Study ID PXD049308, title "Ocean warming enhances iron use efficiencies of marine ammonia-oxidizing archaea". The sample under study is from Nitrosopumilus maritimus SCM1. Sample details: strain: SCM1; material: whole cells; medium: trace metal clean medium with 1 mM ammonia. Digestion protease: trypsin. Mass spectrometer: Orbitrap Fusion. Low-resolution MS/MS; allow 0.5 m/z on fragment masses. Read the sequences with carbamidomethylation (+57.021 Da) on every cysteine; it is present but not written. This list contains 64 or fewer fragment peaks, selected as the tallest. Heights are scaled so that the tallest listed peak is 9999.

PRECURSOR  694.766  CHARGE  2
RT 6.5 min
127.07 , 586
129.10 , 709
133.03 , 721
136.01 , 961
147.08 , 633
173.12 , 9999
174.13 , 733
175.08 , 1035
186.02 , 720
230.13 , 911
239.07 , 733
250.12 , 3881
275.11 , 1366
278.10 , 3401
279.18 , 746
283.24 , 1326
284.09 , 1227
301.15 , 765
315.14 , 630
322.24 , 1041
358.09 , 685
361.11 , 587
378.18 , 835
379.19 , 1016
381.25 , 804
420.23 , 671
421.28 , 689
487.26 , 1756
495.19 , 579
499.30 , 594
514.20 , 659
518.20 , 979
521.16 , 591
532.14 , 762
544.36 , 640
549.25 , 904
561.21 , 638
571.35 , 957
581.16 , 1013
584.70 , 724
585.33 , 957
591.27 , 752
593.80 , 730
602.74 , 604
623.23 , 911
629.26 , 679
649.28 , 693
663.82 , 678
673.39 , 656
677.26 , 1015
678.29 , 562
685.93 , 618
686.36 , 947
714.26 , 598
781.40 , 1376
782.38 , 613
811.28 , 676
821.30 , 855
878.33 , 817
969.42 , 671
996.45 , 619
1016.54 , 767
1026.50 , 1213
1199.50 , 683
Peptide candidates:
- NYTCSSCNTQGP: 90%
Mods: only the fixed ones; Formula: C53H81N17O23S2; Monoisotopic mass: 1387.5133 Da; Cleavages seen: 4 of 11; Source protein: Small zinc finger protein HVO-2753-like zinc-binding pocket domain-containing protein (Nmar_1221, A9A5W2); Order taken from the database: N1-Y2, C4-T9, G11-P12
Annotation:
127.07 , 586 (none)
129.10 , 709 (none)
133.03 , 721 (none)
136.01 , 961 (imm(Y))
147.08 , 633 (none)
173.12 , 9999 (y2)
174.13 , 733 (none)
175.08 , 1035 (none)
186.02 , 720 (none)
230.13 , 911 (none)
239.07 , 733 (none)
250.12 , 3881 (a2)
275.11 , 1366 (none)
278.10 , 3401 (b2)
279.18 , 746 (none)
283.24 , 1326 (y3-H2O)
284.09 , 1227 (none)
301.15 , 765 (y3)
315.14 , 630 (none)
322.24 , 1041 (none)
358.09 , 685 (none)
361.11 , 587 (b3-H2O)
378.18 , 835 (none)
379.19 , 1016 (b3)
381.25 , 804 (none)
420.23 , 671 (none)
421.28 , 689 (none)
487.26 , 1756 (none)
495.19 , 579 (none)
499.30 , 594 (y5-NH3)
514.20 , 659 (none)
518.20 , 979 (none)
521.16 , 591 (b4-H2O)
532.14 , 762 (none)
544.36 , 640 (none)
549.25 , 904 (none)
561.21 , 638 (none)
571.35 , 957 (none)
581.16 , 1013 (none)
584.70 , 724 (none)
585.33 , 957 (none)
591.27 , 752 (none)
593.80 , 730 (none)
602.74 , 604 (none)
623.23 , 911 (none)
629.26 , 679 (none)
649.28 , 693 (none)
663.82 , 678 (none)
673.39 , 656 (none)
677.26 , 1015 (none)
678.29 , 562 (none)
685.93 , 618 (parent-H2O(2+))
686.36 , 947 (none)
714.26 , 598 (none)
781.40 , 1376 (none)
782.38 , 613 (none)
811.28 , 676 (none)
821.30 , 855 (none)
878.33 , 817 (none)
969.42 , 671 (b8-H2O)
996.45 , 619 (none)
1016.54 , 767 (none)
1026.50 , 1213 (none)
1199.50 , 683 (b10-NH3)